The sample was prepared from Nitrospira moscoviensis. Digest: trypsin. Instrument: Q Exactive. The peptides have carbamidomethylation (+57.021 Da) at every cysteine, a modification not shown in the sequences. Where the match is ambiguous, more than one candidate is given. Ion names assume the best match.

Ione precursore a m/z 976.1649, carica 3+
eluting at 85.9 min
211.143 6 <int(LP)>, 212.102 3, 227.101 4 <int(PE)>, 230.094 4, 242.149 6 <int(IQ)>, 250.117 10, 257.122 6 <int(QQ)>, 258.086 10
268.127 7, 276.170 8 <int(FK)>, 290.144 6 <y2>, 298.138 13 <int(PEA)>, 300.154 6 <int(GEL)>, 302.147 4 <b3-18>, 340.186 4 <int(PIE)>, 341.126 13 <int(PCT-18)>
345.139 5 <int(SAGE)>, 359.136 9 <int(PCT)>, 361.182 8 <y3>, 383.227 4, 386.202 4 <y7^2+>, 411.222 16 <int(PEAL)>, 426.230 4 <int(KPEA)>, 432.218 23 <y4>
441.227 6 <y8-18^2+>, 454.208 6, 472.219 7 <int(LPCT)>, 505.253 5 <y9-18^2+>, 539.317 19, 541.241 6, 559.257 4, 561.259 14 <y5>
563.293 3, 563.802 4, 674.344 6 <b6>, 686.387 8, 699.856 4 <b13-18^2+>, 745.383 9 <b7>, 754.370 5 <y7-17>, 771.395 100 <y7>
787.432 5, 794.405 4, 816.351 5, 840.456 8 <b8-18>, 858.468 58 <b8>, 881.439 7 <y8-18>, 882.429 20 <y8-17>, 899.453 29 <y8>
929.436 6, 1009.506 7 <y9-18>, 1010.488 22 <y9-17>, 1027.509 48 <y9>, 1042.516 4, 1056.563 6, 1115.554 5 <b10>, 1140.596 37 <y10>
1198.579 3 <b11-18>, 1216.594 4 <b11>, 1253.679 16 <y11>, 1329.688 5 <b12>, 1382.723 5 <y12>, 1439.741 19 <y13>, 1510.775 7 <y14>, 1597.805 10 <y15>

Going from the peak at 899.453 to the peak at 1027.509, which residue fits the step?
For a gap of 128.056, the match is glutamine (Q), with residue mass 128.059.

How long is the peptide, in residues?
Length: 27 residues.

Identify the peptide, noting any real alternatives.
* ATFKPEALPCTLSAGELIQQPIEAADR - very strong, 99%

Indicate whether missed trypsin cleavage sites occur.
It has none.

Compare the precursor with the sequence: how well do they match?
We calculate m/z 976.1708, so the error is -6.1 ppm.